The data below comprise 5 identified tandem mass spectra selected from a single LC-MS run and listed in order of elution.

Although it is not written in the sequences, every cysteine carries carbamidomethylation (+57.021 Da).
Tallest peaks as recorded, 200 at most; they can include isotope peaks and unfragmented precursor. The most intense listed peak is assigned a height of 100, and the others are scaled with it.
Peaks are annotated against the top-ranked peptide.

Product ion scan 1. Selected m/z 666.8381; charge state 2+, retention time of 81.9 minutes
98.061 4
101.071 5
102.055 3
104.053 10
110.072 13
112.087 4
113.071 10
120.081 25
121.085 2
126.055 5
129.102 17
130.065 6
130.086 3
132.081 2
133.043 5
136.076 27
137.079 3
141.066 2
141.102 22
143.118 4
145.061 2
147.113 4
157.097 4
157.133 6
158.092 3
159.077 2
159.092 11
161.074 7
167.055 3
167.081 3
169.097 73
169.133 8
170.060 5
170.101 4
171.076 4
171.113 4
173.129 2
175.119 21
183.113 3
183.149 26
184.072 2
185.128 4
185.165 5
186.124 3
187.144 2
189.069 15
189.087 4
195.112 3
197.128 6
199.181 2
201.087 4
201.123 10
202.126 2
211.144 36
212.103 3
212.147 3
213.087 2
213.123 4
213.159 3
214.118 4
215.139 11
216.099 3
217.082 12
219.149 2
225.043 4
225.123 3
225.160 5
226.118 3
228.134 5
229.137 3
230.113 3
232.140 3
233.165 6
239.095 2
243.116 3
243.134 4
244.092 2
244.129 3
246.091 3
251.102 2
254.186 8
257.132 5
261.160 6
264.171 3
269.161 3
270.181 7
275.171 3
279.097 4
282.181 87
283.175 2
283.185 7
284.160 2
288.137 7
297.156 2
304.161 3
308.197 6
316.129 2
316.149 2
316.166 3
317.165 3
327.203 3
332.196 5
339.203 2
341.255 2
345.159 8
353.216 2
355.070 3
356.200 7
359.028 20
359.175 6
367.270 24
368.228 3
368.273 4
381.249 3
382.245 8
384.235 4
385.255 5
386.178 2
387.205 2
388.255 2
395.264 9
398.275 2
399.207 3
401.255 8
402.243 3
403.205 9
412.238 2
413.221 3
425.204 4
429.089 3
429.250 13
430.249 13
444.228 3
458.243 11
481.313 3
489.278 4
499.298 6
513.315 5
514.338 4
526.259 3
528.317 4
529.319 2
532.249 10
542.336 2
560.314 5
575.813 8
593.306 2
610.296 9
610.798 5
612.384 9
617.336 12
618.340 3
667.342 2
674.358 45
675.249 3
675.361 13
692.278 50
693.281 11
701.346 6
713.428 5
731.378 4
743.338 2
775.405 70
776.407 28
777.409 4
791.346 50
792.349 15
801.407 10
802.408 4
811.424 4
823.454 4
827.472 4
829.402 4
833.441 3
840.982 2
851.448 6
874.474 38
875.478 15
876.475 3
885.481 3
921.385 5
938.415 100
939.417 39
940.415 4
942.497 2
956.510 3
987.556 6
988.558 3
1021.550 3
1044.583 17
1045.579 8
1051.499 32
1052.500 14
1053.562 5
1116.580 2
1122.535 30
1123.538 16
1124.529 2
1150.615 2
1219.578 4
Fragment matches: y1 = 175.12 | y3 = 403.21 | y4 = 532.25 | y5 = 692.28 | y6 = 791.35 | y7 = 938.42 | y8 = 1051.50 | y9 = 1122.54 | y10 = 1219.58 | y10(2+) = 610.30 | b2 = 211.14 | b3 = 282.18 | b4 = 395.26 | b5 = 542.34 | y1-17 = 158.09 | y3-17 = 386.18 | y5-17 = 675.25 | y7-17 = 921.39 | b3-18 = 264.17 | a2 = 183.15 | a3 = 254.19 | a4 = 367.27 | a5 = 514.34 | int. AIF = 332.20 | int. PAIF = 429.25 | int. PAIFV = 528.32 | imm E = 102.06 | imm R-17 = 112.09 | imm F = 120.08 | imm C(cam) = 133.04 | imm F iso1 = 121.09 | b2 iso1 = 212.15 | b3 iso1 = 283.19 | a4 iso1 = 368.27 | int. PAIFV iso1 = 529.32 | y10(2+) iso1 = 610.80 | y5 iso1 = 693.28 | y6 iso1 = 792.35 | y7 iso1 = 939.42 | y7 iso2 = 940.42 | y8 iso1 = 1052.50 | y9 iso1 = 1123.54
Likeliest peptide: LPAIFVCENNR
Reliability: 0.99
PTMs: only the fixed ones
Cleavages seen: 9 of 10
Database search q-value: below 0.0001
Order taken from the database: none

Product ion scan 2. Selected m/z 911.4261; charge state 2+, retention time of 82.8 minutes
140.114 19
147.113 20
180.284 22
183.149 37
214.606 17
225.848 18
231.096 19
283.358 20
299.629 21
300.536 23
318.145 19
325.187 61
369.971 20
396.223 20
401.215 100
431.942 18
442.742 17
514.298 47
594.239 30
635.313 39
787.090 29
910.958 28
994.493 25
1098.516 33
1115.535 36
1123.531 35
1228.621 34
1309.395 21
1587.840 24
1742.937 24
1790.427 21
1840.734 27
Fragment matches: y3 = 401.22 | y4 = 514.30 | y9 = 1115.54 | y10 = 1228.62 | b5 = 594.24 | y9-17 = 1098.52 | b3-18 = 318.15
Likeliest peptide: STFEEIQQETDIPER
Reliability: 0.90
PTMs: none
Cleavages seen: 4 of 14
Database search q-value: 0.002
Order taken from the database: S1-E5, Q7-D11, P13-R15

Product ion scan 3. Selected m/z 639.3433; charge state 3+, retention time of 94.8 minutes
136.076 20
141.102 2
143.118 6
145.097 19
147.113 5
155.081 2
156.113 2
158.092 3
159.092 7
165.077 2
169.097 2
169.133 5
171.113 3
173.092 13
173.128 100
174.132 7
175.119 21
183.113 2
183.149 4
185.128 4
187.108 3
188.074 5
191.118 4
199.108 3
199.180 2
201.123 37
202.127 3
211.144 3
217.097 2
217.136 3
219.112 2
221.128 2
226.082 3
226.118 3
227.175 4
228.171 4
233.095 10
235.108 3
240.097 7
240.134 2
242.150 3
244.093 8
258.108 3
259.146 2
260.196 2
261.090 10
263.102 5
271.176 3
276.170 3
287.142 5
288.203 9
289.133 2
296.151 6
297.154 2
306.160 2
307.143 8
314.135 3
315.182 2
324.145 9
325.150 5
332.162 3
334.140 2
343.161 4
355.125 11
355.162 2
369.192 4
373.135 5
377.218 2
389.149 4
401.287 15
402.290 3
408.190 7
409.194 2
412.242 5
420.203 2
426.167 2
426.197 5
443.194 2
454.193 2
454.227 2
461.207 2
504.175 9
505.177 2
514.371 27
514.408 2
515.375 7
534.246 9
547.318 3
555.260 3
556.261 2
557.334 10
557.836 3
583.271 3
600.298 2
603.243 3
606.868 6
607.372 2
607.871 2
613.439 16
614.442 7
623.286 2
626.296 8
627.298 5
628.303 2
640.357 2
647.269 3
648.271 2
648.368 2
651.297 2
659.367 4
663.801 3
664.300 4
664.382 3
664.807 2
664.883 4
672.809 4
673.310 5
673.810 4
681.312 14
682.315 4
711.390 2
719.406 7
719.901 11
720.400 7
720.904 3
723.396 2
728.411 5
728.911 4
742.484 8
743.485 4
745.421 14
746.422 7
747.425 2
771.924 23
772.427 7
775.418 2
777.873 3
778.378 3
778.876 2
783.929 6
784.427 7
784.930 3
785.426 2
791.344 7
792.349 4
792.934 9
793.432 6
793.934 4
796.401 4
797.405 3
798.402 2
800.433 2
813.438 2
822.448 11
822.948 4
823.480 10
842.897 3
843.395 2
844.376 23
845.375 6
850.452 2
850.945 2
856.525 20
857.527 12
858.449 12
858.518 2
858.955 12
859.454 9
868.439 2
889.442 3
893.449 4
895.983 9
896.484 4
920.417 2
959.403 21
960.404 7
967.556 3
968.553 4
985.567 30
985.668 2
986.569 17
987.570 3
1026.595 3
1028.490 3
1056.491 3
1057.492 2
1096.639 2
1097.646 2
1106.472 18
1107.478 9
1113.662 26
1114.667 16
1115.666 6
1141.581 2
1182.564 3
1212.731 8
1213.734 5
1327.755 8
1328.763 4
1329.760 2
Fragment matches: y1 = 175.12 | y2 = 288.20 | y3 = 401.29 | y4 = 514.37 | y5 = 613.44 | y6 = 742.48 | y7 = 856.53 | y8 = 985.57 | y9 = 1113.66 | y9(2+) = 557.33 | y10 = 1212.73 | y10(2+) = 606.87 | y11 = 1327.76 | y11(2+) = 664.38 | y12(2+) = 728.41 | y13(2+) = 792.93 | y14(2+) = 858.45 | b2 = 201.12 | b3 = 332.16 | b4 = 461.21 | y1-17 = 158.09 | y2-17 = 271.18 | y8-18 = 967.56 | y9-17 = 1096.64 | y12-18(2+) = 719.41 | y12-17(2+) = 719.90 | y13-18(2+) = 783.93 | y13-17(2+) = 784.43 | b2-18 = 183.11 | b4-18 = 443.19 | a2 = 173.13 | int. LL-28 = 199.18 | int. LL = 227.18 | int. VK = 228.17 | int. ME-28 = 233.10 | int. EQ-18 = 240.10 | int. QD = 244.09 | int. EQ = 258.11 | int. ME = 261.09 | int. QDV = 343.16 | int. EQD-18 = 355.13 | int. EQD = 373.14 | int. MEQ = 389.15 | int. MEQD = 504.18 | a2 iso1 = 174.13 | b2 iso1 = 202.13 | y3 iso1 = 402.29 | int. MEQD iso1 = 505.18 | y4 iso1 = 515.38 | y9(2+) iso1 = 557.84 | y10(2+) iso1 = 607.37 | y10(2+) iso2 = 607.87 | y5 iso1 = 614.44 | y11(2+) iso1 = 664.88 | y12-17(2+) iso1 = 720.40 | y12-17(2+) iso2 = 720.90 | y12(2+) iso1 = 728.91 | y6 iso1 = 743.49 | y13-17(2+) iso1 = 784.93 | y13-17(2+) iso2 = 785.43 | y13(2+) iso1 = 793.43 | y13(2+) iso2 = 793.93 | y7 iso1 = 857.53 | y14(2+) iso1 = 858.96 | y14(2+) iso2 = 859.45 | y8-18 iso1 = 968.55 | y8 iso1 = 986.57 | y8 iso2 = 987.57 | y9-17 iso1 = 1097.65 | y9 iso1 = 1114.67 | y9 iso2 = 1115.67 | y10 iso1 = 1213.73 | y11 iso1 = 1328.76 | y11 iso2 = 1329.76
Likeliest peptide: SLMEQDVKENEVLLLR
Reliability: 0.99
PTMs: none
Cleavages seen: 14 of 15
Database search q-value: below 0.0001
Order taken from the database: S1-L2
Likely co-fragmented peptide: HWHADLRPDDTPLEAGLAFTCK, charge 4, m/z 638.31; its peaks: y1 = 147.11 | y2 = 307.14 | b2 = 324.15 | y3 = 408.19 | y4 = 555.26 | y5 = 626.30 | b5 = 647.27 | y7 = 796.40

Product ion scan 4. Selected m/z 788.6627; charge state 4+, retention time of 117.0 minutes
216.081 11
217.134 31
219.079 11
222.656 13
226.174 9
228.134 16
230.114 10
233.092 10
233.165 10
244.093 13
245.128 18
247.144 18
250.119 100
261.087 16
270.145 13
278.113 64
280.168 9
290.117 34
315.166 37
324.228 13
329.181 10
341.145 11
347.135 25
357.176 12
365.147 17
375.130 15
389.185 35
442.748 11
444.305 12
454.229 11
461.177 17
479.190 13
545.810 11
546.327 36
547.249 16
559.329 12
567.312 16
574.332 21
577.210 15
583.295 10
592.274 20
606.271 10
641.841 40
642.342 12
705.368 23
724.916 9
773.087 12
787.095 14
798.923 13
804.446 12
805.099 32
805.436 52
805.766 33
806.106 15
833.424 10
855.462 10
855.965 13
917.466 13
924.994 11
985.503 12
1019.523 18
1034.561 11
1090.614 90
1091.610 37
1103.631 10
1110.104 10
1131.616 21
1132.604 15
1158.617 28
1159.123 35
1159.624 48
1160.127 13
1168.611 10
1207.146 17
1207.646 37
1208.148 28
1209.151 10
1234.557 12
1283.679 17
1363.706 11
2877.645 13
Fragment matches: y3 = 444.31 | y3(2+) = 222.66 | y4 = 559.33 | y4(2+) = 280.17 | y11(2+) = 641.84 | y14(2+) = 798.92 | y15(2+) = 855.46 | y20(2+) = 1110.10 | y21(2+) = 1158.62 | y22(2+) = 1207.15 | y22(3+) = 805.10 | b2 = 278.11 | b3 = 365.15 | b4 = 479.19 | b5 = 592.27 | y10-17 = 1168.61 | b2-17 = 261.09 | b3-18 = 347.14 | b4-18 = 461.18 | a2 = 250.12 | int. SNI = 315.17 | int. PSAT = 357.18 | int. PPSAT = 454.23 | int. PPSATL = 567.31 | y11(2+) iso1 = 642.34 | y22(3+) iso1 = 805.44 | y22(3+) iso2 = 805.77 | y22(3+) iso3 = 806.11 | y15(2+) iso1 = 855.97 | y21(2+) iso1 = 1159.12 | y21(2+) iso2 = 1159.62 | y21(2+) iso3 = 1160.13 | y22(2+) iso1 = 1207.65 | y22(2+) iso2 = 1208.15
Likeliest peptide: NYSNIFPPSATLHLSNIPPSVVEDDLRR
Reliability: 0.90
PTMs: none
Cleavages seen: 12 of 27
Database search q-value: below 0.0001
Order taken from the database: N1-Y2, S9-H13, S15-I17, P18-D24, L26-R28

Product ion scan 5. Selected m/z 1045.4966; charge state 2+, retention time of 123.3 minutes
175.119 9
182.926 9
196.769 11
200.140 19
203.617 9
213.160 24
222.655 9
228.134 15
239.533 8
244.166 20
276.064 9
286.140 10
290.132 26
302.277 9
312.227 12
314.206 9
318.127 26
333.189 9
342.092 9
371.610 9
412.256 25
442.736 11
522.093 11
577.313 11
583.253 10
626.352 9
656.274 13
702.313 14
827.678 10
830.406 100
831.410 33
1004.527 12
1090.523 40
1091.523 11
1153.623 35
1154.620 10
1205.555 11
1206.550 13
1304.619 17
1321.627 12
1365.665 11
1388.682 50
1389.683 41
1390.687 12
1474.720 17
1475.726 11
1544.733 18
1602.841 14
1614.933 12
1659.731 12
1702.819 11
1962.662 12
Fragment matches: y7 = 830.41 | y9 = 1090.52 | y10 = 1205.56 | y11 = 1304.62 | y13 = 1474.72 | b2 = 228.13 | b6-17 = 656.27 | a2 = 200.14 | int. DLG = 286.14 | int. PPLCD = 583.25 | y7 iso1 = 831.41 | y9 iso1 = 1091.52 | y10 iso1 = 1206.55 | y13 iso1 = 1475.73
Likeliest peptide: NLCDLGIVDPYPPLCDTK
Reliability: 0.90
PTMs: only the fixed ones
Cleavages seen: 6 of 17
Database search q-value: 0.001
Order taken from the database: N1-L2, C3-L5, G6-I7, P10-Y11, P12-K18

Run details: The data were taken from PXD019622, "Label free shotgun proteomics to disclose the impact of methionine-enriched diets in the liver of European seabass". The sample analysed here came from Dicentrarchus labrax. The sample: material: liver; time: 85 days of feeding. Peptides were produced with trypsin as the protease. What were the spectra measured on? Q Exactive.